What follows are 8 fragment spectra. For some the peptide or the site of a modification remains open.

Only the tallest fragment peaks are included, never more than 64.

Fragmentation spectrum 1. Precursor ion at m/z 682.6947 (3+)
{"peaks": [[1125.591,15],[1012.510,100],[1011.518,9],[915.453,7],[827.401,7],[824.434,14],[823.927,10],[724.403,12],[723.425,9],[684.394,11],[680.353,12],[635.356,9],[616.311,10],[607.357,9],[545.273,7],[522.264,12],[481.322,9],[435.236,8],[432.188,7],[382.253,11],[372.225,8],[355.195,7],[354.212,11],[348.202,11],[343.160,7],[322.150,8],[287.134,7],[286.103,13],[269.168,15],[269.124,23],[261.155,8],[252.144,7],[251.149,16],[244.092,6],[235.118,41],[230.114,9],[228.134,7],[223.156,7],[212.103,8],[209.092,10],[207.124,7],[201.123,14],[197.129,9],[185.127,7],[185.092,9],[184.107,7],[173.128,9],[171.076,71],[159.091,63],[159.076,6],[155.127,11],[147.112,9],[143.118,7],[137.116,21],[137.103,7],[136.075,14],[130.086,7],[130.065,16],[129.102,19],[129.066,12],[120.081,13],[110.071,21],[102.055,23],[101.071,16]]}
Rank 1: GATGISLSPHLPGELAIC(+57.02)SR(+10.01), confident
Peak assignments:
y9: 1012.510
imm(E): 102.055
b4-H2O: 269.124
imm(H): 110.071
a2: 101.071
y10: 1125.591
y15(2+)+i: 824.434
b2: 129.066
y12(2+): 680.353
int. PHL: 348.202
y15(2+): 823.927
y5: 616.311
b3: 230.114
int. SPH: 322.150
int. LSPH: 435.236
b3-H2O: 212.103
y4: 545.273
b4: 287.134
y1: 185.127
y8: 915.453
y3: 432.188

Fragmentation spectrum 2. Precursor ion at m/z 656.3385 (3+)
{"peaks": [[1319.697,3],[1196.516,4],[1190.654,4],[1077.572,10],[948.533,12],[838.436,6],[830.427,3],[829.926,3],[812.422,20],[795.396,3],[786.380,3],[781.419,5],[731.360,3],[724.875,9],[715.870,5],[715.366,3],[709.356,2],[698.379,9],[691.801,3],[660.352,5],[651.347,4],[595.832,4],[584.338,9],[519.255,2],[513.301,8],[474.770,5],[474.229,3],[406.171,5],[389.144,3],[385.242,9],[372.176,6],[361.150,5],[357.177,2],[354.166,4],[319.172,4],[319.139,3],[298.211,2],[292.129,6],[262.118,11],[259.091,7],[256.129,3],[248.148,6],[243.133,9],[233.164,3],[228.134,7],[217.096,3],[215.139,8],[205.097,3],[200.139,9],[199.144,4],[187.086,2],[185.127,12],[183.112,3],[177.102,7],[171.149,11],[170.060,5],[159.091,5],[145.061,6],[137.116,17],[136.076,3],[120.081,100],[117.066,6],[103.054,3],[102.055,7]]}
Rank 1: SGFNLEELEK(+8.01)NNAQSIR(+10.01), confident
Peak assignments:
imm(F): 120.081
y7: 812.422
y8: 948.533
y1: 185.127
int. FN: 262.118
y9: 1077.572
y6: 698.379
y12(2+): 724.875
int. LE: 243.133
y5: 584.338
y3: 385.242
int. NL-CO: 200.139
y4: 513.301
int. LE-CO: 215.139
int. EE: 259.091
int. NL: 228.134
int. GF-CO: 177.102
imm(E): 102.055
b3: 292.129
int. LEE: 372.176
y14(2+): 838.436
b2: 145.061
y4-H2O(2+): 248.148
a2: 117.066
y13(2+): 781.419
y8(2+): 474.770
y11(2+): 660.352
y12-H2O(2+): 715.870
b4: 406.171
y10(2+): 595.832
y11-H2O(2+): 651.347
y10: 1190.654
int. LEE-H2O: 354.166
b4-NH3: 389.144
y14-NH3(2+)+i: 830.427
y7-NH3: 795.396
y14-NH3(2+): 829.926
int. GFN: 319.139
y11: 1319.697
int. GF: 205.097
b5: 519.255
int. NLE: 357.177
y2: 298.211

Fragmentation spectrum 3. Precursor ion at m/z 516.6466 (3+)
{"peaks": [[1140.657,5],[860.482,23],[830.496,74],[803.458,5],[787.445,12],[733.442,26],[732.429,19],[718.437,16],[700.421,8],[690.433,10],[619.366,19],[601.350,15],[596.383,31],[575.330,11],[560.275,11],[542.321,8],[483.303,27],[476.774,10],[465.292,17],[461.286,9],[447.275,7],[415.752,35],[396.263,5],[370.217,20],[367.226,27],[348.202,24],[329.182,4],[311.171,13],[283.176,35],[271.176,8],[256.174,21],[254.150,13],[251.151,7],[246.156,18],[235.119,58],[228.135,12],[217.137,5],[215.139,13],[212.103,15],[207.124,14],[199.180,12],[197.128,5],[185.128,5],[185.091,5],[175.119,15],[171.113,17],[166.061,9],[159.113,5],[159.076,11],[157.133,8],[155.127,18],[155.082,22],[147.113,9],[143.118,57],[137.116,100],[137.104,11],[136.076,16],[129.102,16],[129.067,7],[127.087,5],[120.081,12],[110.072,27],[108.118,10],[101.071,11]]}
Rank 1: K(+8.01)SALGPGVPHIINTK(+8.01), confident
Peak assignments:
y1-H2O: 137.116
y7: 830.496
y7(2+): 415.752
y5: 596.383
y6(2+): 367.226
y4: 483.303
imm(H): 110.072
y6: 733.442
int. PHI: 348.202
y2: 256.174
y3: 370.217
b7: 619.366
y1: 155.127
b5: 465.292
b8: 718.437
int. GPG: 212.103
b7-H2O: 601.350
b2-NH3: 207.124
int. PGV: 254.150
int. GPGV: 311.171
int. PHIIN: 575.330
b10(2+): 476.774
a8: 690.433
int. PHII: 461.286
y10(2+): 542.321
b8-H2O: 700.421
b5-H2O: 447.275
y11: 1140.657
int. INT: 329.182

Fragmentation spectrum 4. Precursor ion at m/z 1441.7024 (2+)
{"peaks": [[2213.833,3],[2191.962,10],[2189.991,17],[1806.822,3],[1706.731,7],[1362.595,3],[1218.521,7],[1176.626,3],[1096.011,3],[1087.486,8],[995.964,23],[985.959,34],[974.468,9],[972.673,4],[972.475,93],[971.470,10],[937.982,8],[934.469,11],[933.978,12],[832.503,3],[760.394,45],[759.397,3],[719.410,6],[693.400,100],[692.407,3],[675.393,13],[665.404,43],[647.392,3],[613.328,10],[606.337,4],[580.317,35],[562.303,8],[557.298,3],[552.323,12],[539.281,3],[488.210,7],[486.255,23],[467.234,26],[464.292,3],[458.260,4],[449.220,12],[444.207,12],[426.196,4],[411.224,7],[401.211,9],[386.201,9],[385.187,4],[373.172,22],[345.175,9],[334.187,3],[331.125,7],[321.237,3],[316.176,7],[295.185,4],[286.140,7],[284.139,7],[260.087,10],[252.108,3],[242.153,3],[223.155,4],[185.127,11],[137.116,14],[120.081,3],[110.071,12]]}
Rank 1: K(+8.01)ASGDLIPWTVSEQFQDPDFGGLSGGR(+10.01), fairly confident
Peak assignments:
b7: 693.400
y10: 972.475
y8: 760.394
a7: 665.404
b6: 580.317
b5: 467.234
int. SGDL: 373.172
y20: 2189.991
b7-H2O: 675.393
b5-H2O: 449.220
a6: 552.323
int. VSEQ: 444.207
y1: 185.127
int. SGD: 260.087
y7: 613.328
y4: 386.201
y11: 1087.486
b6-H2O: 562.303
int. ASGD: 331.125
int. FQDP: 488.210
int. PW: 284.139
int. GDL: 286.140
b3: 295.185
int. PWT: 385.187
imm(F): 120.081
y6-NH3: 539.281

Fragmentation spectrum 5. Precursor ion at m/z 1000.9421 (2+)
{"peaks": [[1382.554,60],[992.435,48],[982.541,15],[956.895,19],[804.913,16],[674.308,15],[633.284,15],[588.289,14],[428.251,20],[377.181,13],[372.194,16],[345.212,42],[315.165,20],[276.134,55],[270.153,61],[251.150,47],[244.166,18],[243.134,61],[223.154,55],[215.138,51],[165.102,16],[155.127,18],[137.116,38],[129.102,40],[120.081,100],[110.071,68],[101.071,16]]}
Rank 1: ELFQTPDHTEESTTDDK(+8.01), fairly confident
Peak assignments:
imm(F): 120.081
imm(H): 110.071
y2: 270.153
b2: 243.134
int. FQ: 276.134
a2: 215.138
precursor-NH3(2+): 992.435
y1-H2O: 137.116
y1: 155.127
b3-H2O: 372.194
imm(Q): 101.071
y6: 674.308
int. FQT: 377.181

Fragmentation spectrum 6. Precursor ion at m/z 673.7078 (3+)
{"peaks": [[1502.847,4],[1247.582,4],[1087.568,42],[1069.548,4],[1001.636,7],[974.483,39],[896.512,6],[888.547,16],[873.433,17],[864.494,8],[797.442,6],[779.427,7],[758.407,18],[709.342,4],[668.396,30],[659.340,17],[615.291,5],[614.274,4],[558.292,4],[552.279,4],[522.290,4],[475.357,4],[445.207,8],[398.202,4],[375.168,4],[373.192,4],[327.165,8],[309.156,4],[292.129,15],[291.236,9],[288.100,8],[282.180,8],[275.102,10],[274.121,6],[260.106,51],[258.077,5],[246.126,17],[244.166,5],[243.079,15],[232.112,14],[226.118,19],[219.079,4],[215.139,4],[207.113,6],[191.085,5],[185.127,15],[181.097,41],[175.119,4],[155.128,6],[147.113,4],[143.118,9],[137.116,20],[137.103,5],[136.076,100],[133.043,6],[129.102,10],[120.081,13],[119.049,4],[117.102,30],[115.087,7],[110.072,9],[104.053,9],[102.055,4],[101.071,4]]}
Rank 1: YQPQTASELIGNELAIK(+8.01)K(+8.01), fairly confident
Peak assignments:
imm(Y): 136.076
y1-H2O: 137.116
y8: 888.547
b2: 292.129
b2-NH3: 275.102
y2: 291.236
int. PQT: 327.165
y16(2+): 864.494
y9: 1001.636
b2-H2O: 274.121
y1: 155.128
int. PQT-H2O: 309.156
imm(E): 102.055
y4: 475.357
int. PQTA: 398.202
imm(Q): 101.071
int. PQTASE: 614.274

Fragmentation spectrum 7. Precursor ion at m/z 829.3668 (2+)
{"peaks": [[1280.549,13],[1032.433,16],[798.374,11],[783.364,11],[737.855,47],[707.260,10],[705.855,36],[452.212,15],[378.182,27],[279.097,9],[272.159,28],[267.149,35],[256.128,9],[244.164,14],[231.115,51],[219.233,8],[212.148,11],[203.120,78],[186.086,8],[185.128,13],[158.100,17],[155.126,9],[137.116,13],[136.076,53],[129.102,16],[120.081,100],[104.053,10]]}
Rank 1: MVFFTC(+57.02)NAC(+57.02)GESVK(+8.01), leaning
Peak assignments:
imm(F): 120.081
a2: 203.120
b2: 231.115
b3: 378.182
y9: 1032.433
y11: 1280.549
y1-H2O: 137.116
imm(M): 104.053
y1: 155.126
int. NA: 186.086

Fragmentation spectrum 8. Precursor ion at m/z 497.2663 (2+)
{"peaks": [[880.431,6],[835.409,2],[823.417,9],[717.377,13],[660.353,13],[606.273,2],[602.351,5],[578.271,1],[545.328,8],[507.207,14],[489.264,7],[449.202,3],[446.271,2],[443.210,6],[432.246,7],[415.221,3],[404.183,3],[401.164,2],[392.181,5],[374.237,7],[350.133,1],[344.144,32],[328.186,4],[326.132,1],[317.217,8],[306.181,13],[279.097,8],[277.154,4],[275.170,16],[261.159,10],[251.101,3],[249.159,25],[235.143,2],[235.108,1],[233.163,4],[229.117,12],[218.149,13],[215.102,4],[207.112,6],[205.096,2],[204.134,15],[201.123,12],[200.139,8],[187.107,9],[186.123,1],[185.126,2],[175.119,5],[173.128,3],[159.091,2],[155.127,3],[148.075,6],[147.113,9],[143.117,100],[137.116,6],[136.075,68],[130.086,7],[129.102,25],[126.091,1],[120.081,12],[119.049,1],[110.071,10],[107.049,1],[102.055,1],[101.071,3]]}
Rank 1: LYD(+57.02)IDVAK, doubtful; LYDID(+57.02)VAK, doubtful; (+57.02)-LYDIDVAK, doubtful
The fragments leave the site open.
Peak assignments for the first candidate:
imm(Y): 136.075
a2: 249.159
y1-H2O: 129.102
y6: 717.377
y2: 218.149
y2-NH3: 201.123
y1: 147.113
y2-H2O: 200.139
y3: 317.217
y5: 545.328
y4: 432.246
y1-NH3: 130.086
b2: 277.154
int. IDV: 328.186
b3: 449.202
y4-NH3: 415.221
int. D(+57.02)ID: 401.164

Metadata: Species sampled: Homo sapiens. The study seeks nuclear proteins that bind specifically to nucleosomes carrying H2A lysine 119 monoubiquitination. Immobilised unmodified H2A or H2AK119ub1 mononucleosomes were incubated with SILAC light or heavy 293T nuclear extracts, and the pull-downs were combined and analysed in forward and label-swapped reverse experiments, each in duplicate. SILAC-labelled 293T nuclear extract; pull-down with biotinylated H2A or H2AK119ub1 mononucleosomes on streptavidin beads; light and heavy eluates combined, in-gel digested; nano-LC-MS/MS on Easy nLC 1000 with Q Exactive. Sample details: strain: HEK293T; material: nuclear extract pull-down; extract: mononucleosome pull-down, in-gel digest; bait: H2AK119ub1 mononucleosome and unmodified H2A mononucleosome mixed. Digest: trypsin. The measurements used Q Exactive as the mass spectrometer and HCD for fragmentation.